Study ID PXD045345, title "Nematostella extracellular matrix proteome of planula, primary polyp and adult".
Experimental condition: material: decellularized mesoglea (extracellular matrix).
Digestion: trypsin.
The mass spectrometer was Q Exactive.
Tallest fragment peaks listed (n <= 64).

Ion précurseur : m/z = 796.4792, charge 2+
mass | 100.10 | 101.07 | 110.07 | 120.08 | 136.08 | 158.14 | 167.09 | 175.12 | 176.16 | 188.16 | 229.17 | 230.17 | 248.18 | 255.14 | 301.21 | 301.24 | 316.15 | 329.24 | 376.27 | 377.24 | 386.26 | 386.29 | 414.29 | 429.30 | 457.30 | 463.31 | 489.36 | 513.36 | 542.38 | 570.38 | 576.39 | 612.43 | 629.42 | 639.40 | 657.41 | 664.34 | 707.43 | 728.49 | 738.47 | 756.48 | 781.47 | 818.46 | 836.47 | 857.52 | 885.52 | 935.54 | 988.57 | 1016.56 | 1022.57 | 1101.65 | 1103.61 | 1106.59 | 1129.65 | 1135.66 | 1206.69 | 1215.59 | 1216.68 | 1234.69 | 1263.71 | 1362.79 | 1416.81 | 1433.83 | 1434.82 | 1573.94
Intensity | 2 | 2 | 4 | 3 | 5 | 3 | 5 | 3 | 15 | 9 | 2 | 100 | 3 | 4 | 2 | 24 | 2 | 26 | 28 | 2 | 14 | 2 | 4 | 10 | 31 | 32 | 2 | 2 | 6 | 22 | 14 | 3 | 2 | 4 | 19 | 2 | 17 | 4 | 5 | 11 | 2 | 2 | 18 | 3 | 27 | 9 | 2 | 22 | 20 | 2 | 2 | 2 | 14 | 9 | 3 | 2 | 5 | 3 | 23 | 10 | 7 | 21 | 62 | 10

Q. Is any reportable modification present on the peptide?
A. Yes, namely a TMT 6/10/11-plex tag on the N-terminus and a TMT 6/10/11-plex tag on K11.

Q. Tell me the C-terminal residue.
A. Lysine, i.e. K.

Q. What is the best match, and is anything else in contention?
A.
1) (tmt)-VGALSVEMISK(tmt), confident

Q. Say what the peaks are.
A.
230.17 intact tag
463.31 y2
457.30 b3
376.27 y1
885.52 b7
329.24 b1
301.24 a1
1263.71 y10
570.38 b4
1016.56 b8
1022.57 y7
657.41 b5
836.47 y5
707.43 y4
1129.65 b9
386.26 b2
576.39 y3
756.48 b6
429.30 a3
1135.66 y8
935.54 y6
542.38 a4
1216.68 b10
738.47 b6-18
639.40 b5-18
728.49 a6
1206.69 y9
857.52 a7
629.42 a5
818.46 y5-18
988.57 a8
316.15 internal-SVE
1101.65 a9

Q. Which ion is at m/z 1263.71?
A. The peak at m/z 1263.71 is y10: the last 10 residues (GALSVEMISK), charge 1+.

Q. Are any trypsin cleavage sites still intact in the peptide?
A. None present.